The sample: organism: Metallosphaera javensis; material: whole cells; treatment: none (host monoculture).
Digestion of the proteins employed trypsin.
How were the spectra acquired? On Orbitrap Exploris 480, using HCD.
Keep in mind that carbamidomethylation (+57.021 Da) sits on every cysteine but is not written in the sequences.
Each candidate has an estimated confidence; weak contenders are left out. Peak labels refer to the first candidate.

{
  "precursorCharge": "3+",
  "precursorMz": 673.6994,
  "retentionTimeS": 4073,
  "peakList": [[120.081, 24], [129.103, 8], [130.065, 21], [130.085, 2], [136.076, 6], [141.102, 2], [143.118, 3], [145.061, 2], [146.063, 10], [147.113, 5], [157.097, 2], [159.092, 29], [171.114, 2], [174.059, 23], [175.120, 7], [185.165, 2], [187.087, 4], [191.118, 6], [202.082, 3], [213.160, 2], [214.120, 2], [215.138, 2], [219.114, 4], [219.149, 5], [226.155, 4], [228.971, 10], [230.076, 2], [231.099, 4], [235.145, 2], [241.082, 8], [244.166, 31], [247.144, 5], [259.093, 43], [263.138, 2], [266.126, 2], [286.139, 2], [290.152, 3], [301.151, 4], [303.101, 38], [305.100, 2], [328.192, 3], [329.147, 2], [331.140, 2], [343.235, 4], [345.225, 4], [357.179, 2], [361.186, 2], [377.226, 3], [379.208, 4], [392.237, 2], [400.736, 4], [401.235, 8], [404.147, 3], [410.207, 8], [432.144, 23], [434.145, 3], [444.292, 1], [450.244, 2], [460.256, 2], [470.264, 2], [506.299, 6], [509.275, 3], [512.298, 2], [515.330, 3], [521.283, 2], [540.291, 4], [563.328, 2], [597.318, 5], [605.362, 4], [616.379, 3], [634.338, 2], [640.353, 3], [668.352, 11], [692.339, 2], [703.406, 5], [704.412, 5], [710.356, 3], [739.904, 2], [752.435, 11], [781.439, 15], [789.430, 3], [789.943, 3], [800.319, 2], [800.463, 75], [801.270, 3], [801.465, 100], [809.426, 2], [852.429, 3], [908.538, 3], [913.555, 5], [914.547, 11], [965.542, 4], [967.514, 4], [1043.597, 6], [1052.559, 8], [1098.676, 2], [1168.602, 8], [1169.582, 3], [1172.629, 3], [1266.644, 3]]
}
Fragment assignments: 147.113 (y1), 244.166 (y2), 343.235 (y3), 506.299 (y4), 605.362 (y5), 752.435 (y6), 908.538 (y8), 965.542 (y9), 1052.559 (y10), 219.114 (b2), 290.152 (b3), 540.291 (b5), 597.318 (b6), 668.352 (b7), 781.439 (b8), 967.514 (b9), 1168.602 (b12), 634.338 (b13 2+), 129.103 (y1-H2O), 130.085 (y1-NH3), 226.155 (y2-H2O), 191.118 (a2), 512.298 (a5), 640.353 (a7), 202.082 (internal-SGG), 214.120 (internal-GGV), 266.126 (internal-HGA), 301.151 (internal-SGGV), 331.140 (internal-WSG), 361.186 (internal-GGVF), 379.208 (internal-ALHG), 410.207 (internal-FVY), 509.275 (internal-VFVY), 120.081 (imm(F)), 136.076 (imm(Y)), 159.092 (imm(W))
Putative peptide: FAALHGALWSGGVFVYVPK (confidence 99%)
Mods: none | Precursor mass error: -0.7 ppm | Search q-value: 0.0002